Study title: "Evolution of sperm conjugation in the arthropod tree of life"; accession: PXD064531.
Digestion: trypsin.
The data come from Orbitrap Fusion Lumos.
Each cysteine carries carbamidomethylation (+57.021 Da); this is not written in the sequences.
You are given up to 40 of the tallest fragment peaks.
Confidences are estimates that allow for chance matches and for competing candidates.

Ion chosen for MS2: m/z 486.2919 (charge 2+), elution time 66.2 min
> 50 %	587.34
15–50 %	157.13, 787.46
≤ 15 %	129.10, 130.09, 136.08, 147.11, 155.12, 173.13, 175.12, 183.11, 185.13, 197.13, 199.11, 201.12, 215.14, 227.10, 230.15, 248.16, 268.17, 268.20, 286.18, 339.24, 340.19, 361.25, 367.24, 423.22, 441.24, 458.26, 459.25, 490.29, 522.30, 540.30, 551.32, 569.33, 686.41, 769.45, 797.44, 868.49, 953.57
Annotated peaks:
147.11 y1
248.16 y2
361.25 y3
490.29 y4
587.34 y5
686.41 y6
787.46 y7
185.13 b2
286.18 b3
129.10 y1-H2O
130.09 y1-NH3
230.15 y2-H2O
569.33 y5-H2O
769.45 y7-H2O
268.17 b3-H2O
367.24 b4-H2O
157.13 a2
173.13 int. TV-CO
183.11 int. TV-H2O
197.13 int. VP
199.11 int. PE-CO
201.12 int. TV
215.14 int. LT
227.10 int. PE
340.19 int. PEL
441.24 int. PELT
Possible peptides:
  ALTVPELTK - almost certain, 99%
Modified residues: none | Matched intensity: 89% | Bond coverage: 7 of 8 | Neutral mass: 970.569 Da